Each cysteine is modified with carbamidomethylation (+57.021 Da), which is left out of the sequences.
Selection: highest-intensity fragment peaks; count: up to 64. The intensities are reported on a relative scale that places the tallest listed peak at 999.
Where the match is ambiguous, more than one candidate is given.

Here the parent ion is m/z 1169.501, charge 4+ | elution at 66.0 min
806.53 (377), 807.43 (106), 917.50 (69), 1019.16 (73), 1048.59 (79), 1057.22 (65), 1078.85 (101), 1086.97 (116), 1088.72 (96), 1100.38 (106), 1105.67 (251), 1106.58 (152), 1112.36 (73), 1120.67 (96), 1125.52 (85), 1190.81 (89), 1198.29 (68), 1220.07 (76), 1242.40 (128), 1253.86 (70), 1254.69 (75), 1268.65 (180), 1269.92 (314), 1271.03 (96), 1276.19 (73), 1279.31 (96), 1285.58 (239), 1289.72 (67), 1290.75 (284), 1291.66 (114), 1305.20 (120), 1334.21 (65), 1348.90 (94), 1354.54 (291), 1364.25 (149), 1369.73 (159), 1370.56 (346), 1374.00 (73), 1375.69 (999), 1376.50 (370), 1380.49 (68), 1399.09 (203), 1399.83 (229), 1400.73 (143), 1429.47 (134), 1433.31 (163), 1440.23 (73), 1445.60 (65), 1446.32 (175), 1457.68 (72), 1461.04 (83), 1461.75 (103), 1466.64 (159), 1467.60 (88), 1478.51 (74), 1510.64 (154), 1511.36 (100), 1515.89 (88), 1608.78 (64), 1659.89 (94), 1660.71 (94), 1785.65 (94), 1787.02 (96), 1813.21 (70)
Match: MFTTAPDQVDKEDEDFQESNKM(+15.99)HSMNGFMYGNQPGLTMCK
How sure: low, 45%
Could also be: MFTTAPDQVDKEDEDFQESNKMHSM(+15.99)NGFMYGNQPGLTMCK [very low, 20%]; M(+15.99)FTTAPDQVDKEDEDFQESNKMHSMNGFMYGNQPGLTMCK [very low, 15%]; MFTTAPDQVDKEDEDFQESNKMHSMNGFM(+15.99)YGNQPGLTMCK [very low, 10%]
Too few site-determining ions to place the modification firmly.
Source protein: Ceruloplasmin (CP, P00450); Organism: Homo sapiens
Peaks accounted for for the leading candidate: 806.53 -> y7, 807.43 -> y7+i, 917.50 -> y8-NH3, 1048.59 -> y9, 1105.67 -> y10, 1268.65 -> y11, 1290.75 -> b33³⁺, 1370.56 -> b23²⁺, 1375.69 -> y35³⁺, 1399.09 -> y36³⁺, 1399.83 -> y12, 1400.73 -> y12+i, 1461.75 -> b13-NH3, 1466.64 -> y38³⁺, 1510.64 -> b39³⁺, 1785.65 -> y30²⁺ or b30²⁺

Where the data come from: Species: Homo sapiens. Conditions of this sample: material: blood plasma, immunodepleted of 14 abundant proteins. Peptides were generated by digestion with trypsin. Which instrument and fragmentation? LTQ Orbitrap Elite and CID. The fragment scans are low resolution (about ±0.5 m/z).